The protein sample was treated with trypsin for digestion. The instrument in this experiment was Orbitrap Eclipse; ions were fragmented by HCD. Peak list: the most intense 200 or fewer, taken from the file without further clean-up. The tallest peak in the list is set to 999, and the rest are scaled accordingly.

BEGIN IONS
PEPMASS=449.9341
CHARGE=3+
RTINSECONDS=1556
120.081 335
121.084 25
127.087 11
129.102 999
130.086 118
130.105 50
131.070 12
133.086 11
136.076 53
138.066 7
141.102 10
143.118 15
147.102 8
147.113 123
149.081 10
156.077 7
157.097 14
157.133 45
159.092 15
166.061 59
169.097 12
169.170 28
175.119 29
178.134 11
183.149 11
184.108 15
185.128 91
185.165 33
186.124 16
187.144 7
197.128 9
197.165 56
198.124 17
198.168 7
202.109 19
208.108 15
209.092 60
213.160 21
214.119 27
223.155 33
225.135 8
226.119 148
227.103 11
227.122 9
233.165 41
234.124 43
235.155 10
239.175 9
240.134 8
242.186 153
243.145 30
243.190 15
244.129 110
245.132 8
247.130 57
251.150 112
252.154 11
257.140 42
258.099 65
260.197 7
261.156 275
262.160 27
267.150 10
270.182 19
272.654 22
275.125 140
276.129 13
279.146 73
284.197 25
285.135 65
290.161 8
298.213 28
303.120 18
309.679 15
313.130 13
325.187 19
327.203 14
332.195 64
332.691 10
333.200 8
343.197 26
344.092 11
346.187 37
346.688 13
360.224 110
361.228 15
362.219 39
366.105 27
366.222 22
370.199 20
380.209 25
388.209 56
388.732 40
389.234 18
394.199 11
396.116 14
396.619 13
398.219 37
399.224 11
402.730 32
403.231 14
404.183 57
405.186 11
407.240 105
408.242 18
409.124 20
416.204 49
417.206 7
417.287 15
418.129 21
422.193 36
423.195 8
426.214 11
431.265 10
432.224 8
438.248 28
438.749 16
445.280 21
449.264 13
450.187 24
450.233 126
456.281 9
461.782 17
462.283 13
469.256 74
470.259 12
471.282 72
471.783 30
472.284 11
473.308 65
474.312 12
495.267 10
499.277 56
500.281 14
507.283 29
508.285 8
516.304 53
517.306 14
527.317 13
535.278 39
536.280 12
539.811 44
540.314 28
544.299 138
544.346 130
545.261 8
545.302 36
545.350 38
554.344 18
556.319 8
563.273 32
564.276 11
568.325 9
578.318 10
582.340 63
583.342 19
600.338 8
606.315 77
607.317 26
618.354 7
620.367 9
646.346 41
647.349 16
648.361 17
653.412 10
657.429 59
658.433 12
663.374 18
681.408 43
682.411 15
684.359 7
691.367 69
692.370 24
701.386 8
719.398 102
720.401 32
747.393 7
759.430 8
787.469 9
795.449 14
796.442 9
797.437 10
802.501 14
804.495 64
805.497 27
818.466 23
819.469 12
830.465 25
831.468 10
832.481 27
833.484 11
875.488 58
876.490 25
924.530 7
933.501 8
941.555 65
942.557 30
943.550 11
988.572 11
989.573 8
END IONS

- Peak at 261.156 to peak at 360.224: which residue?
  Gap of 99.068 observed, consistent with residue mass 99.068 for valine (V).

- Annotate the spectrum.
  y1 +K 147.113 | y2 +N 261.156 | y3 +V 360.224 | y4 +L 473.308 | y5 +A 544.346 | y6 +I 657.429 | y7 +F 804.495 | y8 +H 941.555 | y8(2+) 471.282 | y9(2+) +H 539.811 | b1 +(+57.02)-V 157.097 | b2 +I 270.182 | b3 +H 407.240 | b4 +H 544.299 | b4(2+) 272.654 | b5 +F 691.367 | b5(2+) 346.187 | b6(2+) +I 402.730 | b7 +A 875.488 | b7(2+) 438.248 | b8 +L 988.572 | y1-17 130.086 | y2-18 243.145 | y2-17 244.129 | y3-17 343.197 | y4-17 456.281 | y5-17 527.317 | y7-17 787.469 | y8-17 924.530 | a1 129.102 | a2 242.186 | a4 516.304 | a5 663.374 | internal IA-28 157.133 | internal IA 185.128 | internal LV-28 185.165 | internal VN-28 186.124 | internal LV 213.160 | internal VN 214.119 | internal IH-28 223.155 | internal HH-28 247.130 | internal IH 251.150 | internal HF-28 257.140 | internal HH 275.125 | internal ALV 284.197 | internal HF 285.135 | internal IAL 298.213 | internal LVN 327.203 | internal FIA 332.195 | internal IHH 388.209 | internal HFI 398.219 | internal HHF 422.193 | internal FIAL 445.280 | internal HFIA 469.256 | internal IHHF 535.278 | Imm-F 120.081 | Imm-F M+1 121.084 | a1 M+1 130.105 | a2 M+1 243.190 | y2-17 M+1 245.132 | internal IH M+1 252.154 | y2 M+1 262.160 | internal HH M+1 276.129 | internal FIA M+1 333.200 | b5(2+) M+1 346.688 | y3 M+1 361.228 | internal HFI M+1 399.224 | b6(2+) M+1 403.231 | b3 M+1 408.242 | internal HHF M+1 423.195 | b7(2+) M+1 438.749 | internal HFIA M+1 470.259 | y8(2+) M+1 471.783 | y8(2+) M+2 472.284 | y4 M+1 474.312 | a4 M+1 517.306 | internal IHHF M+1 536.280 | y9(2+) M+1 540.314 | b4 M+1 545.302 | y5 M+1 545.350 | y6 M+1 658.433 | b5 M+1 692.370 | y7 M+1 805.497 | b7 M+1 876.490 | y8 M+1 942.557 | b8 M+1 989.573

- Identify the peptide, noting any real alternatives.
  #1 (+57.02)-VIHHFIALVNK, 90%

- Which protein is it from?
  Ubiquitin carboxyl-terminal hydrolase (Uch, P35122), residues 161 to 171.

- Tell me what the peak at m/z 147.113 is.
  m/z 147.113, ion y1, the last residue (K), charge 1+.

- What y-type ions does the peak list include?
  y1, y2, y3, y4, y5, y6, y7, y8 and y9.

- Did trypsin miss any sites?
  None present.